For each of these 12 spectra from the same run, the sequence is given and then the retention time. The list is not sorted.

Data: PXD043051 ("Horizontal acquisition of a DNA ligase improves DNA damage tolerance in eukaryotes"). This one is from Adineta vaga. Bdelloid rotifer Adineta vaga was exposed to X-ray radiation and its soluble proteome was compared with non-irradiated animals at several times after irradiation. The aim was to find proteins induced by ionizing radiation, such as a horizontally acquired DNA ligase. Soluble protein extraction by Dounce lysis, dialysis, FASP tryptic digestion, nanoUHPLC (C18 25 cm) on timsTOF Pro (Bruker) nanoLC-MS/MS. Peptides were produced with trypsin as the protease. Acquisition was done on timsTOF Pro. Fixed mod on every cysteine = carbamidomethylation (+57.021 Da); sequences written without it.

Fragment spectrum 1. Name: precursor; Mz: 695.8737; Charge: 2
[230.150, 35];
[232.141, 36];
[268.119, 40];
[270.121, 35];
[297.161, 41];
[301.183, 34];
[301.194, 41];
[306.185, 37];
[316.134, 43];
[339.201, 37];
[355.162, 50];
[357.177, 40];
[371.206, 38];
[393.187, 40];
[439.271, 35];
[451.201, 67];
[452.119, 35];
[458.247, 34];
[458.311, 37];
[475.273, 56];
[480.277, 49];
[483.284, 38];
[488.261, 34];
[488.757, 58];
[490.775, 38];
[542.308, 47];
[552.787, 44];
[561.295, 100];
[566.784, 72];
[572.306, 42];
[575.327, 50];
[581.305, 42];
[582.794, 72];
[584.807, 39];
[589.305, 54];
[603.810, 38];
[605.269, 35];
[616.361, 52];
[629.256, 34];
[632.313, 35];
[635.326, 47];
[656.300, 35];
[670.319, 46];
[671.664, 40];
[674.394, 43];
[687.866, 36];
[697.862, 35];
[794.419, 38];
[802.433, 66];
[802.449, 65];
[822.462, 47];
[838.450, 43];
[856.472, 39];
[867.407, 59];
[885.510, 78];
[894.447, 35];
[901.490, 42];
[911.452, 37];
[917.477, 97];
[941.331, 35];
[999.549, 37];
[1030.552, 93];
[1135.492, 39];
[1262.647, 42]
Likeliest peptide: KTMLDQISGLER (prob. 99%)
Peak assignments: 561.295 (y5) | 917.477 (b8) | 1030.552 (y9) | 802.449 (y7) | 589.305 (b5) | 674.394 (y6) | 572.306 (y10-H2O(2+)) | 581.305 (y10(2+)) | 1262.647 (y11) | 357.177 (int LDQ) | 230.150 (b2)
RT: 50.5 min

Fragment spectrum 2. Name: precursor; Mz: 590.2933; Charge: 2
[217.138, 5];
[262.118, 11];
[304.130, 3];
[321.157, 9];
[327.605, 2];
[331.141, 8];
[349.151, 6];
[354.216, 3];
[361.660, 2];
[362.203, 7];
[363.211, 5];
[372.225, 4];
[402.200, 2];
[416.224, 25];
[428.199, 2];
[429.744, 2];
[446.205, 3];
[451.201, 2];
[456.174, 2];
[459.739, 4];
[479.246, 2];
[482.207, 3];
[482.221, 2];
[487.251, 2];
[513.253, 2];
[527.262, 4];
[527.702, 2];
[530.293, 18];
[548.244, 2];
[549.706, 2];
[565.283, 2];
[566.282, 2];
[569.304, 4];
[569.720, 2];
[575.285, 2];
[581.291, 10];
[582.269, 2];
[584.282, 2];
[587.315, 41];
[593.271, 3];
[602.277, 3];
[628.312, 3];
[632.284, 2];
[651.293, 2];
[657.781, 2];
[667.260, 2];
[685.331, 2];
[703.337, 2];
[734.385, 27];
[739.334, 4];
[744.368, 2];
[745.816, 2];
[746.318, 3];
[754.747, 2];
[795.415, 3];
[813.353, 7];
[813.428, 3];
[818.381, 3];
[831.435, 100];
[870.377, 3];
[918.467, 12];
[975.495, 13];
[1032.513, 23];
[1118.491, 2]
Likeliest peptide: FGGSPFGPAGTGK (prob. 99%)
Peak assignments: 831.435 (y9) | 587.315 (y7) | 734.385 (y8) | 416.224 (y9(2+)) | 1032.513 (y12) | 530.293 (y6) | 975.495 (y11) | 918.467 (y10) | 262.118 (b3) | 581.291 (precursor-H2O(2+)) | 321.157 (a4) | 331.141 (b4-H2O) | 362.203 (y4) | 349.151 (b4) | 459.739 (y10(2+)) | 569.304 (y7-H2O) | 527.262 (int PFGPAG) | 813.428 (y9-H2O) | 818.381 (b9) | 446.205 (b5) | 593.271 (b6) | 632.284 (b7-H2O) | 428.199 (b5-H2O) | 479.246 (y11-H2O(2+))
RT: 35.3 min

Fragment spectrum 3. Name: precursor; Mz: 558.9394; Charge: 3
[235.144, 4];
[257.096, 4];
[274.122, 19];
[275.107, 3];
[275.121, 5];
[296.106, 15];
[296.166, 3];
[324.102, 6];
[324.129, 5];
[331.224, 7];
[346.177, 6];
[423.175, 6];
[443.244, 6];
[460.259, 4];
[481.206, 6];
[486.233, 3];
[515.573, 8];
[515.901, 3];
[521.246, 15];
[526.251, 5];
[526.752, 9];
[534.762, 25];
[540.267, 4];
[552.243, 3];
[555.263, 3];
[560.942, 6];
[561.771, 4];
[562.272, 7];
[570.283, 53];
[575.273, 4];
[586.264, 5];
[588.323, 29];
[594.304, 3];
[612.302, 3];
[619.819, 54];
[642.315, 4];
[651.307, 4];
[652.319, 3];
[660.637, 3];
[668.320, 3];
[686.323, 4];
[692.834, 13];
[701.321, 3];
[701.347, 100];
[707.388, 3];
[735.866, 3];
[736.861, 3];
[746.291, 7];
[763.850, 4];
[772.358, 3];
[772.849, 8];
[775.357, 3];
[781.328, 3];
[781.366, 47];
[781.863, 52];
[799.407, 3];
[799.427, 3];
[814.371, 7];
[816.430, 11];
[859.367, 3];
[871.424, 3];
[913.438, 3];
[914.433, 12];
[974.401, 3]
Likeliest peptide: LCYVAHDLDQERR (prob. 99%)
Peak assignments: 701.347 (y11(2+)) | 619.819 (y10(2+)) | 570.283 (y9(2+)) | 781.863 (y12(2+) iso1) | 781.366 (y12(2+)) | 588.323 (y4) | 534.762 (y8(2+)) | 274.122 (b2) | 296.106 (int CY-CO) | 521.246 (y12(3+)) | 692.834 (y11-NH3(2+)) | 914.433 (y7-NH3) | 816.430 (y6) | 772.849 (y12-NH3(2+)) | 331.224 (y2) | 324.102 (int CY) | 481.206 (int HDLD) | 443.244 (y3-NH3) | 324.129 (int AHD) | 526.251 (y8-NH3(2+)) | 686.323 (y5-NH3) | 561.771 (y9-NH3(2+)) | 460.259 (y3) | 772.358 (y12-H2O(2+)) | 913.438 (y7-H2O) | 799.407 (y6-NH3) | 859.367 (b7)
RT: 24.0 min

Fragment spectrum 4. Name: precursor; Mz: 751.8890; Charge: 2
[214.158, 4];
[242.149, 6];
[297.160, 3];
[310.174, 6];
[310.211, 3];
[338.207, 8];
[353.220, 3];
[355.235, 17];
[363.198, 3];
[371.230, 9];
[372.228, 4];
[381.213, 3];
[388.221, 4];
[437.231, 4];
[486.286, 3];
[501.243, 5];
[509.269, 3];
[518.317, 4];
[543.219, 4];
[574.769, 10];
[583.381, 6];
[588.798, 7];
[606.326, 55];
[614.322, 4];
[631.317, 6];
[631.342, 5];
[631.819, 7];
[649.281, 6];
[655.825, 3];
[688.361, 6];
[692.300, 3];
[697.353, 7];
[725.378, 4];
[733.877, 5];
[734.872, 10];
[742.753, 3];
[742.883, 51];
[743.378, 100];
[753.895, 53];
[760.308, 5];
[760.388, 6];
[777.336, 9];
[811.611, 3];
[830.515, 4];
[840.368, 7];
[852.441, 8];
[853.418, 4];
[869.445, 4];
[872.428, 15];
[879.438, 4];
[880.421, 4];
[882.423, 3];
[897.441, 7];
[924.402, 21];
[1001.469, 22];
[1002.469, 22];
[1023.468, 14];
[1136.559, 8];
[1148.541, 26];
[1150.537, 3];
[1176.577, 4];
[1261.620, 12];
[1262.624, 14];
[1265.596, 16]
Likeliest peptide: QLLFEEHPQAYK (prob. 99%)
Peak assignments: 743.378 (y6) | 606.326 (y5) | 742.883 (precursor-H2O(2+)) | 1148.541 (y9) | 1002.469 (y8 iso1) | 1001.469 (y8) | 355.235 (b3) | 872.428 (y7) | 1262.624 (y10 iso1) | 1261.620 (y10) | 574.769 (y9(2+)) | 338.207 (b3-NH3) | 631.819 (y10(2+) iso1) | 897.441 (b7) | 588.798 (b10-NH3(2+)) | 242.149 (b2) | 631.317 (y10(2+)) | 310.174 (y2) | 760.388 (b6) | 501.243 (y8(2+)) | 631.342 (b5) | 869.445 (a7) | 1176.577 (b10-NH3) | 880.421 (b7-NH3) | 214.158 (a2) | 614.322 (b5-NH3) | 879.438 (b7-H2O) | 543.219 (int FEEH) | 509.269 (y4) | 381.213 (y3)
RT: 37.8 min

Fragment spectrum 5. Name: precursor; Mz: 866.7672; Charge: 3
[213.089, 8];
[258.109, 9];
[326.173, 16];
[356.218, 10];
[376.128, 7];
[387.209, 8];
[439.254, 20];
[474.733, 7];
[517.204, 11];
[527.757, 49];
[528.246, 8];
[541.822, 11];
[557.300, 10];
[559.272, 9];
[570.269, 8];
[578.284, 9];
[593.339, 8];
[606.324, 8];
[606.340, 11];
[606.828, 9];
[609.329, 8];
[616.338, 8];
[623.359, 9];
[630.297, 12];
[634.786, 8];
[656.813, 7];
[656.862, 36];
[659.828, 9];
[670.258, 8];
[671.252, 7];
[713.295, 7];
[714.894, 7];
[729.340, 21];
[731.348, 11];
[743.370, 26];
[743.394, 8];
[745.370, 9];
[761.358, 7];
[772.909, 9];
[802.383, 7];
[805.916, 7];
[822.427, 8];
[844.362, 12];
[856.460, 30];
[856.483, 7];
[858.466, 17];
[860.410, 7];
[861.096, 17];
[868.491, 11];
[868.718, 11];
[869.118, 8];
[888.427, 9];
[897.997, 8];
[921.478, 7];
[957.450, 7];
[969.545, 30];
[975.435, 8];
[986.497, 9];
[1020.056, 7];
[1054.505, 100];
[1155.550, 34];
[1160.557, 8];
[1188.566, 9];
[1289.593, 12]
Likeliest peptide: LLCDQIIILETMTPLDFMEFR (prob. 99%)
Peak assignments: 1054.505 (y8) | 527.757 (y8(2+)) | 1155.550 (y9) | 856.460 (b7) | 969.545 (b8) | 743.370 (b6) | 729.340 (y5) | 861.096 (precursor-NH3(3+)) | 326.173 (int PLD) | 844.362 (y6) | 630.297 (b5) | 517.204 (int LCDQ) | 356.218 (int ILE) | 578.284 (y9(2+)) | 387.209 (b3) | 634.786 (y10-H2O(2+)) | 957.450 (y7)
RT: 101.5 min

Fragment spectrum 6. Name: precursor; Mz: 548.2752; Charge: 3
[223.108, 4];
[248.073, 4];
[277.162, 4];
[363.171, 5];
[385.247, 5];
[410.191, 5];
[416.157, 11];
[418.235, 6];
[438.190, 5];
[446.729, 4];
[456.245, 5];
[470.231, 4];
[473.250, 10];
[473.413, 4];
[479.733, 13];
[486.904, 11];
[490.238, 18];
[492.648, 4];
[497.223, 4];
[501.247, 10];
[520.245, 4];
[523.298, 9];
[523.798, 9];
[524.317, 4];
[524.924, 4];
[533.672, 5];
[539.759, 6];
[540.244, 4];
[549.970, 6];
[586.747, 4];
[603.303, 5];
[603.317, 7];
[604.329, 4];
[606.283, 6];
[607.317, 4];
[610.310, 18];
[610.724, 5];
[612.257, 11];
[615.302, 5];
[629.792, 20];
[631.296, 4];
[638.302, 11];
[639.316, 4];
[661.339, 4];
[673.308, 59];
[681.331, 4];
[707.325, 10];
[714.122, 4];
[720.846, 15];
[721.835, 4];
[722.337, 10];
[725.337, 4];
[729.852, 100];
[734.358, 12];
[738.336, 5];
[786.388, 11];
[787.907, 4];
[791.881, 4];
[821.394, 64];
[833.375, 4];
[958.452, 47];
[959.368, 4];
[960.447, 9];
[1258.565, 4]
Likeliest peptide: AILSYHHSMLSNNR (prob. 99%)
Peak assignments: 729.852 (y12(2+)) | 821.394 (y7) | 673.308 (y11(2+)) | 958.452 (y8) | 629.792 (y10(2+)) | 490.238 (y4) | 720.846 (y12-H2O(2+)) | 479.733 (y8(2+)) | 734.358 (y6) | 786.388 (y13(2+)) | 486.904 (y12(3+)) | 501.247 (int LSYH) | 603.317 (y5) | 385.247 (b4) | 438.190 (int YHH) | 1258.565 (y10)
RT: 24.5 min

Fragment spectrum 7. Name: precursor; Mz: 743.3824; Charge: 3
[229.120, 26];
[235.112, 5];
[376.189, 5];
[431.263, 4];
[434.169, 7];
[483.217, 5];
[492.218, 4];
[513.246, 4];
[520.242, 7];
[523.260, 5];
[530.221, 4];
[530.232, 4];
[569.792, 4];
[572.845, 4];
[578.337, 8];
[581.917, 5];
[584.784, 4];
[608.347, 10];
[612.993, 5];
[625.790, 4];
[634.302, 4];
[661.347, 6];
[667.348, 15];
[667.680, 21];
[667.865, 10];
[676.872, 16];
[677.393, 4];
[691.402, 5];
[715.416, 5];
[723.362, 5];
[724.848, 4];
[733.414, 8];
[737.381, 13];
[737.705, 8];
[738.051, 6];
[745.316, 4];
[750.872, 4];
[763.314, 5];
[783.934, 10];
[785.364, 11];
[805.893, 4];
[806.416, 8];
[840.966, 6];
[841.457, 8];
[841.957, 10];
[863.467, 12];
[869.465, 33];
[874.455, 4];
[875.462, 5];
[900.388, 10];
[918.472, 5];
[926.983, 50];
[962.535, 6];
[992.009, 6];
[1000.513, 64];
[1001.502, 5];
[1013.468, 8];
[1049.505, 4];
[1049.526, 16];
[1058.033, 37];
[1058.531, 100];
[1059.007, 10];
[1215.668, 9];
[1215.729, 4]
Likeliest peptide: IDFDGNTIHPGVVGDIFGINK (prob. 99%)
Peak assignments: 1000.513 (y19(2+)) | 926.983 (y18(2+)) | 1058.033 (y20(2+)) | 869.465 (y17(2+)) | 229.120 (b2) | 667.680 (y19(3+) iso1) | 1049.526 (y20-NH3(2+)) | 676.872 (y13(2+)) | 667.348 (y19(3+)) | 737.381 (precursor-H2O(3+)) | 863.467 (y8) | 608.347 (y12(2+)) | 783.934 (y15(2+)) | 667.865 (y13-H2O(2+)) | 1215.668 (y12) | 733.414 (y14(2+)) | 1013.468 (b9) | 737.705 (precursor-NH3(3+)) | 578.337 (y5) | 434.169 (int FDGN) | 962.535 (y9) | 840.966 (y16(2+)) | 992.009 (y19-NH3(2+)) | 376.189 (b3) | 763.314 (b7) | 918.472 (y18-NH3(2+)) | 691.402 (y6) | 431.263 (y4) | 745.316 (b7-H2O) | 530.221 (b5-H2O)
RT: 81.6 min

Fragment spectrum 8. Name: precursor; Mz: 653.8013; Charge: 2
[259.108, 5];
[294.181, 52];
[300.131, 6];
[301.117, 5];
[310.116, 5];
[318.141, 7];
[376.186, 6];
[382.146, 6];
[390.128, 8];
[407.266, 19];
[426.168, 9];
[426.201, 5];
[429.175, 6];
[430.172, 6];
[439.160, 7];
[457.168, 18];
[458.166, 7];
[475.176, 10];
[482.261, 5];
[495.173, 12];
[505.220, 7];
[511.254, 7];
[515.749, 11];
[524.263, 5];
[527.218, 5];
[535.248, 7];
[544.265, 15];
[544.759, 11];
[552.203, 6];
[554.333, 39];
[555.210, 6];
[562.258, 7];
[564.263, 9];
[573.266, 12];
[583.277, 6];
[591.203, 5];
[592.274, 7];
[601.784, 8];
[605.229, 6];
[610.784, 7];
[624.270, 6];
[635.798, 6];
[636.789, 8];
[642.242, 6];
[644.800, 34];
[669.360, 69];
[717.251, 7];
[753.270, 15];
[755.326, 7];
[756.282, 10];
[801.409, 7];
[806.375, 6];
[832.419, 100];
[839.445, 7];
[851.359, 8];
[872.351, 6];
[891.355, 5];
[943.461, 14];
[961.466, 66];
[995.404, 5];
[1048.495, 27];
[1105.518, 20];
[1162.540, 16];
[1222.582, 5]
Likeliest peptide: SGGGSEYDFIFK (prob. 99%)
Peak assignments: 832.419 (y6) | 669.360 (y5) | 961.466 (y7) | 294.181 (y2) | 554.333 (y4) | 644.800 (precursor-H2O(2+)) | 1048.495 (y8) | 1105.518 (y9) | 407.266 (y3) | 457.168 (b6-H2O) | 1162.540 (y10) | 753.270 (b8) | 544.265 (y9-H2O(2+)) | 943.461 (y7-H2O) | 573.266 (y10-NH3(2+)) | 495.173 (int SEYD) | 515.749 (y8-H2O(2+)) | 475.176 (b6) | 426.168 (int YDF) | 555.210 (int EYDF) | 376.186 (int DFI) | 259.108 (b4) | 995.404 (b10-H2O)
RT: 58.7 min

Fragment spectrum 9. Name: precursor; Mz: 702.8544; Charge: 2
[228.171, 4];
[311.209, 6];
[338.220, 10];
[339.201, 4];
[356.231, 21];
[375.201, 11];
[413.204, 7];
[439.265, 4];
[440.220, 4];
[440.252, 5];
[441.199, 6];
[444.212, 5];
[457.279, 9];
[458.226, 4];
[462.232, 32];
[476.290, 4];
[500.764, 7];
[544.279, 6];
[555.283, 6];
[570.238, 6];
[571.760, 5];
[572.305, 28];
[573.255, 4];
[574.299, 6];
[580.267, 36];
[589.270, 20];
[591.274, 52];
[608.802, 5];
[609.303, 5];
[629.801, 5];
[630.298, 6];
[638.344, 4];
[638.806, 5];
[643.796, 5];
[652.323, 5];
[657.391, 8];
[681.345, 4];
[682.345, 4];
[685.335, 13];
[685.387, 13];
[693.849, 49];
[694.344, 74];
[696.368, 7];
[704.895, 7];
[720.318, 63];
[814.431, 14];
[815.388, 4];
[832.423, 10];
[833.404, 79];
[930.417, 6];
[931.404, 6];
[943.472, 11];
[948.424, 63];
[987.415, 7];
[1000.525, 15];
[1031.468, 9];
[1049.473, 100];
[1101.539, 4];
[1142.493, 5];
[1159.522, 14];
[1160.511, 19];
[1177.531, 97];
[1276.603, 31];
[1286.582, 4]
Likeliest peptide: KVQTDLEESAER (prob. 99%)
Peak assignments: 1049.473 (y9) | 1177.531 (y10) | 833.404 (y7) | 694.344 (precursor-NH3(2+)) | 948.424 (y8) | 720.318 (y6) | 591.274 (y5) | 693.849 (precursor-H2O(2+)) | 580.267 (y10-H2O(2+)) | 462.232 (y4) | 1276.603 (y11) | 572.305 (b5) | 356.231 (b3) | 589.270 (y10(2+)) | 1160.511 (y10-NH3) | 1159.522 (y10-H2O) | 814.431 (b7) | 685.387 (b6) | 375.201 (y3) | 943.472 (b8) | 338.220 (b3-H2O) | 457.279 (b4) | 1031.468 (y9-H2O) | 657.391 (a6) | 630.298 (y11-NH3(2+)) | 555.283 (b5-NH3) | 931.404 (y8-NH3) | 930.417 (y8-H2O) | 629.801 (y11-H2O(2+)) | 638.806 (y11(2+)) | 444.212 (int VQTD) | 440.252 (b4-NH3) | 815.388 (y7-H2O) | 573.255 (y5-H2O) | 439.265 (b4-H2O) | 339.201 (b3-NH3) | 1101.539 (b10) | 458.226 (int QTDL) | 228.171 (b2)
RT: 14.8 min

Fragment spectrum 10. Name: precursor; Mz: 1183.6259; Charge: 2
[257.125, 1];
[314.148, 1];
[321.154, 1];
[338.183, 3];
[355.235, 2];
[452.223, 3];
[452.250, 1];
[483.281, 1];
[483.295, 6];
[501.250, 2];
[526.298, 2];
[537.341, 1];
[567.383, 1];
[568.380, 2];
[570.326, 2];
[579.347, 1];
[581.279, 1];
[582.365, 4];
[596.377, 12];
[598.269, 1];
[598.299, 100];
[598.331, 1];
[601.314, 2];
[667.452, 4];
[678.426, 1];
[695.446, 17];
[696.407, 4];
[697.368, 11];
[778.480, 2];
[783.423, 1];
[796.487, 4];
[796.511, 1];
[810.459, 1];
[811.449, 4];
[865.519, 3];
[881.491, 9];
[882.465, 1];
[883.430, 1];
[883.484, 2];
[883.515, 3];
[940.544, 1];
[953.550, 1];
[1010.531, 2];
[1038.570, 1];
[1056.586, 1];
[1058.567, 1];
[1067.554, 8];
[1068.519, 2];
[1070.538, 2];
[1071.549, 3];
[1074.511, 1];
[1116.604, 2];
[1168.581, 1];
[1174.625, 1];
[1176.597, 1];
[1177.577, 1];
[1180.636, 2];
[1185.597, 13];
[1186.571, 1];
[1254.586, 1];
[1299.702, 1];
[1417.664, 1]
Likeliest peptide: ILQQLVTSGDMIGEALVPYYR (prob. 98%)
Peak assignments: 598.299 (y4) | 695.446 (b6) | 596.377 (b5) | 697.368 (y5) | 881.491 (y7) | 1067.554 (y9) | 483.295 (b4) | 667.452 (a6) | 796.487 (b7) | 883.515 (b8) | 865.519 (b8-H2O) | 338.183 (y2) | 1010.531 (y8) | 568.380 (a5) | 355.235 (b3) | 501.250 (y3) | 1070.538 (y19(2+)) | 778.480 (b7-H2O) | 1180.636 (y10) | 1299.702 (b12) | 810.459 (y6) | 321.154 (y2-NH3) | 581.279 (y4-NH3) | 940.544 (b9) | 579.347 (b5-NH3) | 678.426 (b6-NH3) | 257.125 (int QQ) | 1174.625 (precursor-H2O(2+))
RT: 92.2 min

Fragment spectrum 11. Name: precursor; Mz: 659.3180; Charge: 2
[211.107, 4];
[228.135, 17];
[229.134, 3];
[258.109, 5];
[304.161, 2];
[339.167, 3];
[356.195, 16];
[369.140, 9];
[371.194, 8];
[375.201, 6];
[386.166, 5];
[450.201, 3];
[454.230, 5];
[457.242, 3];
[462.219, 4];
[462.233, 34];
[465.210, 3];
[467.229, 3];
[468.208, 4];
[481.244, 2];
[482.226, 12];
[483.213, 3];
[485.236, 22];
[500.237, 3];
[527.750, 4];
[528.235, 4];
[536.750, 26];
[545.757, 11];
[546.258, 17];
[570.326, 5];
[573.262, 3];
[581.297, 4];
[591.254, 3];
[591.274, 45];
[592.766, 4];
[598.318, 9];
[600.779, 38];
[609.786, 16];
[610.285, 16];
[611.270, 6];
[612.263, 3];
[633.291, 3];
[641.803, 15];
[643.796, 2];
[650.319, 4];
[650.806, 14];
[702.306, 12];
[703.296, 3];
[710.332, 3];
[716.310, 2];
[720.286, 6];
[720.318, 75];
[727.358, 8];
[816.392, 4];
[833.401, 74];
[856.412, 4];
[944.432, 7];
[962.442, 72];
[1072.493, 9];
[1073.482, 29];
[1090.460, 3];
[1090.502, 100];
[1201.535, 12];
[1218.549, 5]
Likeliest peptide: VQQELEESAER (prob. 99%)
Peak assignments: 1090.502 (y9) | 720.318 (y6) | 833.401 (y7) | 962.442 (y8) | 591.274 (y5) | 600.779 (y10-H2O(2+)) | 462.233 (y4) | 1073.482 (y9-NH3) | 536.750 (y9-H2O(2+)) | 485.236 (b4) | 228.135 (b2) | 610.285 (y10(2+) iso1) | 609.786 (y10(2+)) | 356.195 (b3) | 650.806 (precursor-NH3(2+)) | 1201.535 (y10-NH3) | 702.306 (y6-H2O) | 545.757 (y9(2+)) | 598.318 (b5) | 1072.493 (y9-H2O) | 727.358 (b6) | 371.194 (int QEL) | 944.432 (y8-H2O) | 375.201 (y3) | 258.109 (int QE) | 570.326 (a5) | 1218.549 (y10) | 386.166 (int QQE) | 211.107 (b2-NH3) | 468.208 (b4-NH3) | 581.297 (b5-NH3) | 856.412 (b7) | 650.319 (precursor-H2O(2+)) | 339.167 (b3-NH3) | 467.229 (b4-H2O) | 500.237 (int QELE) | 573.262 (y5-H2O) | 703.296 (y6-NH3) | 457.242 (a4) | 710.332 (b6-NH3) | 304.161 (y2)
RT: 17.4 min

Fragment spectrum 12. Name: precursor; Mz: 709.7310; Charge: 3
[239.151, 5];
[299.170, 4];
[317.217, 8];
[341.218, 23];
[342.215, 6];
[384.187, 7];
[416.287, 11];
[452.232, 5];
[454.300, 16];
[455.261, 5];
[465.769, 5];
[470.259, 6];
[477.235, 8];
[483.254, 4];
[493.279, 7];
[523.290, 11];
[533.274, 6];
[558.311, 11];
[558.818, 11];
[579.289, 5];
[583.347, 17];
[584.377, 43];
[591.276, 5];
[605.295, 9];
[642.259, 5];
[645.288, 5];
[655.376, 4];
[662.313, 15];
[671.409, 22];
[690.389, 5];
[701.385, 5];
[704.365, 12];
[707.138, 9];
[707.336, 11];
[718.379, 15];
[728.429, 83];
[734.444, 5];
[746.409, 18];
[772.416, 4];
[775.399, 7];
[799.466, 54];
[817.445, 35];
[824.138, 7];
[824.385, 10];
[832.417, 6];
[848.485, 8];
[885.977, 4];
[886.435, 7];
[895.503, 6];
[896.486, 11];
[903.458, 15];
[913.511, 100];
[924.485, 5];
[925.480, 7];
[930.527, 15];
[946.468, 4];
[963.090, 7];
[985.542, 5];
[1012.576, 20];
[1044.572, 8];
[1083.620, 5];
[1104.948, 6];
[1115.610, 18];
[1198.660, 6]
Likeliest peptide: LVQIEYALNAVNAGSPAVGIK (prob. 99%)
Peak assignments: 913.511 (y10) | 728.429 (y8) | 799.466 (y9) | 584.377 (y6) | 817.445 (b7) | 341.218 (b3) | 671.409 (y7) | 1012.576 (y11) | 746.409 (b6) | 1115.610 (b10) | 583.347 (b5) | 454.300 (b4) | 930.527 (b8) | 416.287 (y4) | 896.486 (y10-NH3) | 1044.572 (b9) | 477.235 (int IEYA) | 317.217 (y3) | 895.503 (y10-H2O) | 470.259 (int VQIE) | 1083.620 (y12) | 299.170 (int ALN)
RT: 78.9 min